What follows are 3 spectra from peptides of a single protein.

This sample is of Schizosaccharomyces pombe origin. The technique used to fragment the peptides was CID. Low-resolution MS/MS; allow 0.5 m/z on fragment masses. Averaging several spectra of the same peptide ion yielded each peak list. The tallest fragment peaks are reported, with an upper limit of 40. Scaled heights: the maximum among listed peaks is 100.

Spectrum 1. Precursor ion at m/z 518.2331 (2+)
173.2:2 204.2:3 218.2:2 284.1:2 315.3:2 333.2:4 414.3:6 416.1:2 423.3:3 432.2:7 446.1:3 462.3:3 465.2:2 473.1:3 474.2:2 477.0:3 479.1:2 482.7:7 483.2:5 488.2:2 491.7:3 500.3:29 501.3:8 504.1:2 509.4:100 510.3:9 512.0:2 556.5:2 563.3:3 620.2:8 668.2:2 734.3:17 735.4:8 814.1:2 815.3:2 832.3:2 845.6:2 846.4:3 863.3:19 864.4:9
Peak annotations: 204.2 is y2, 333.2 is y3, 462.3 is y4, 563.3 is y5, 620.2 is y6, 734.3 is y7, 863.3 is y8, 432.2 is y8²⁺, 482.7 is y9²⁺, 173.2 is b2, 473.1 is b5, 832.3 is b8, 846.4 is y8-NH3, 284.1 is b3-H2O, 815.3 is b8-NH3, 509.4 is p-H2O²⁺, 735.4 is y7+i, 864.4 is y8+i
Best hit: ATENGTEEGK (prob. 99%)

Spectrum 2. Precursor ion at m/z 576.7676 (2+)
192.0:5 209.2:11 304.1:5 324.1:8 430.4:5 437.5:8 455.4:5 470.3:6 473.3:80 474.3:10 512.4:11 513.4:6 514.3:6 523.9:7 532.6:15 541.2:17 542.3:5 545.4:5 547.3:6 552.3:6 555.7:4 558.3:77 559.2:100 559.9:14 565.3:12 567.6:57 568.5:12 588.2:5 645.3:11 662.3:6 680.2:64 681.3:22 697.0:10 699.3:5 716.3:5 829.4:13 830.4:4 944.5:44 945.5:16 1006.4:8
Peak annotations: 473.3 is y4, 588.2 is y5, 716.3 is y6, 829.4 is y7, 944.5 is y8, 541.2 is y9²⁺, 209.2 is b2, 324.1 is b3, 565.3 is b5, 680.2 is b6, 1006.4 is b9, 699.3 is y6-NH3, 547.3 is b5-H2O, 662.3 is b6-H2O, 567.6 is p-H2O²⁺, 474.3 is y4+i, 681.3 is b6+i, 830.4 is y7+i, 945.5 is y8+i
Best hit: AHDLQDPNDK (prob. 99%)

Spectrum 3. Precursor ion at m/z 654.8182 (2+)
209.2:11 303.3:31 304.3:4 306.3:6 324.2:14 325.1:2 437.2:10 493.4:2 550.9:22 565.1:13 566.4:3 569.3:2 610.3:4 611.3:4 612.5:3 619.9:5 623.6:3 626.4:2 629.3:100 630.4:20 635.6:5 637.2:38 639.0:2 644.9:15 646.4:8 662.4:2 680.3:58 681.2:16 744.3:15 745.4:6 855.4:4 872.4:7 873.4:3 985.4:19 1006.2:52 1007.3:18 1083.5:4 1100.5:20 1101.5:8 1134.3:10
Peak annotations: 303.3 is y2, 629.3 is y5, 744.3 is y6, 872.4 is y7, 985.4 is y8, 1100.5 is y9, 550.9 is y9²⁺, 209.2 is b2, 324.2 is b3, 437.2 is b4, 565.1 is b5, 680.3 is b6, 1006.2 is b9, 1134.3 is b10, 611.3 is y5-H2O, 855.4 is y7-NH3, 1083.5 is y9-NH3, 610.3 is y10-H2O²⁺, 662.4 is b6-H2O, 630.4 is y5+i, 681.2 is b6+i, 745.4 is y6+i, 1007.3 is b9+i, 1101.5 is y9+i
Best hit: AHDLQDPNDKR (prob. 99%)

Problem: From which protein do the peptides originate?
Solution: Upstream activation factor subunit spp27 (spp27, O74503).

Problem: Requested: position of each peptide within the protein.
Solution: ATENGTEEGK (78-87), AHDLQDPNDK (151-160), AHDLQDPNDKR (151-161).

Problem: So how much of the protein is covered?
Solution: Of 233 residues, they cover 21 (9%).